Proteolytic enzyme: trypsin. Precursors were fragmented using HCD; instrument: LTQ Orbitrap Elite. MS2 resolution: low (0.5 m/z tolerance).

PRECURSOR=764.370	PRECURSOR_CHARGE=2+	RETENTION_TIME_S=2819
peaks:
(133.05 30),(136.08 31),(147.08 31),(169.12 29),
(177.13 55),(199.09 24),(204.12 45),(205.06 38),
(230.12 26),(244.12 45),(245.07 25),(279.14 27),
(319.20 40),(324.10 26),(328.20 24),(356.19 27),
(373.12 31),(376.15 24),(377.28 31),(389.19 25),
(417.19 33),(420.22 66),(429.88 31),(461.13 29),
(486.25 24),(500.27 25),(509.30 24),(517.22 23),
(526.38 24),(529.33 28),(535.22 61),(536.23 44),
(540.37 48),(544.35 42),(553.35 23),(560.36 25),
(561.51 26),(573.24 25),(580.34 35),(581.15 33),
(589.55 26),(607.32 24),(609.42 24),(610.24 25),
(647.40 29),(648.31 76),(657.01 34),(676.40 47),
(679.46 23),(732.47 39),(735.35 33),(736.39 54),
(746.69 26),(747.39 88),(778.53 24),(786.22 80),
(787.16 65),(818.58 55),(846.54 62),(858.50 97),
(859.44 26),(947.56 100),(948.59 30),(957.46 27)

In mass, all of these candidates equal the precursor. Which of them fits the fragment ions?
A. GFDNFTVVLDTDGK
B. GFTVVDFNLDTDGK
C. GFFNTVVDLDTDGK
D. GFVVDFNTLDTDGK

Answer: A
The counts of b and y ions that match are 11 for A, 7 for B, 7 for C and 7 for D.

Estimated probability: 99%
Explained peaks: 147.08: y1, 177.13: a2, 204.12: y2, 319.20: y3, 417.19: b4-NH3, 420.22: y4, 517.22: y5-H2O, 535.22: y5, 648.31: y6, 747.39: y7, 846.54: y8, 947.56: y9, 948.59: y9+i